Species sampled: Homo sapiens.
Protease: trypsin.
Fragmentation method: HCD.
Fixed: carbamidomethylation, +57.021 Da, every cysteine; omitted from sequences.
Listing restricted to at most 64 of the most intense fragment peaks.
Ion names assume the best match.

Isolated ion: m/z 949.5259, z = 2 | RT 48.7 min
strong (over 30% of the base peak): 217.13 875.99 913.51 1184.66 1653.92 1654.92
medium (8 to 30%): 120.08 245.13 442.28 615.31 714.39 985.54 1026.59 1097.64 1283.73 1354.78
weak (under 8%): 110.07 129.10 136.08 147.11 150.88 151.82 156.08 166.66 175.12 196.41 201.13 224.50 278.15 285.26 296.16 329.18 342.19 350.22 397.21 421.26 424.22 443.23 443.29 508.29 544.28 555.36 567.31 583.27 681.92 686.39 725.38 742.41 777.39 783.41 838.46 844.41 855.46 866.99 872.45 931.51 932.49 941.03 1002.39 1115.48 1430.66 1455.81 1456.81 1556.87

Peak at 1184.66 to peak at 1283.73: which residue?
Observed difference: 99.07. Matching residue: valine (V). Residue mass: 99.07.

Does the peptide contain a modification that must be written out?
No, nothing to report.

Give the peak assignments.
y1 (175.12), y4 (442.28), y5 (555.36), y9 (913.51), y10 (1026.59), y11 (1097.64), y12 (1184.66), y13 (1283.73), y14 (1354.78), y15 (1455.81), y16 (1556.87), y17 (1653.92), y18++ (875.99), b2 (245.13), b3 (342.19), b4 (443.23), b5 (544.28), b6 (615.31), b7 (714.39), b9 (872.45), b10 (985.54), y18-H2O++ (866.99), b8-H2O (783.41), a2 (217.13), internal SI (201.13), internal PPT-H2O (278.15), internal PPT (296.16), internal AVSA (329.18), imm F (120.08), y15 iso1 (1456.81), y17 iso1 (1654.92)

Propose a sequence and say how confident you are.
FPPTTAVSAIPSSSIPLGR
Reliability: 99%

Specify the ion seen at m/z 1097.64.
Ion: y11. m/z: 1097.64. Corresponds to the last 11 residues (AIPSSSIPLGR), charge 1+.

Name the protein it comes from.
Mediator of RNA polymerase II transcription subunit 15 (MED15, Q96RN5), residues 401 to 419.

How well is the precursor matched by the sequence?
The error is +3.3 ppm, given a calculated m/z of 949.5227.